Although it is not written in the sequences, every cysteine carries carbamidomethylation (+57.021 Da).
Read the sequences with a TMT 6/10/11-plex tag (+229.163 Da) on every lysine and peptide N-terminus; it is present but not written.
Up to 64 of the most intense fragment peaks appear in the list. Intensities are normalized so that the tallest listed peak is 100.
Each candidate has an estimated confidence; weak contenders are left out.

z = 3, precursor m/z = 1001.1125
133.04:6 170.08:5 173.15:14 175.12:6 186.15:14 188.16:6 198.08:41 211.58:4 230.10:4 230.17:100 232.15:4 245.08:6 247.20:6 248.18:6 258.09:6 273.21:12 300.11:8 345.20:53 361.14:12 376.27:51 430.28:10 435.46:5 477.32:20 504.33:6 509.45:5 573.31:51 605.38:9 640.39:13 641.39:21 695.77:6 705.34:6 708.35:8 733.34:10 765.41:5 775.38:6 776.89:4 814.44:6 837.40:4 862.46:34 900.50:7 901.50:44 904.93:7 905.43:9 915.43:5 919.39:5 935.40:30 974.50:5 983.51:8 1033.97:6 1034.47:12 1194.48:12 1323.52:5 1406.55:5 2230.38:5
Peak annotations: [(376.27, "y1 +K"), (504.33, "y2 +Q"), (605.38, "y3 +T"), (765.41, "y4 +C"), (862.46, "y5 +P"), (775.38, "y10(2+)"), (1033.97, "y15(2+)"), (345.20, "b1 +D"), (573.31, "b3 +LD"), (733.34, "b4 +C"), (935.40, "b6 +SD"), (1194.48, "b9 +GSD"), (1323.52, "b10 +E"), (430.28, "a2"), (705.34, "a4"), (133.04, "Imm-C(cam)"), (230.17, "intact tag"), (1034.47, "y15(2+)+i")]
Putative peptide: DLDCSDGSDEEECRIEPCTQK - 99%
Calculated monoisotopic mass: 3000.3153 Da; Precursor error: +0.1 ppm; Matched intensity: 55%; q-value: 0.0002; Species: Homo sapiens

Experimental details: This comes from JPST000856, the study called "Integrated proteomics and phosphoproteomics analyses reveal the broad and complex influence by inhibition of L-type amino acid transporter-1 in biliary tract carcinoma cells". Source organism: Homo sapiens. Experimental condition: strain: KKU-055; material: biliary tract cancer cells; extract: whole proteome. Protease: trypsin. Source instrument: Q Exactive.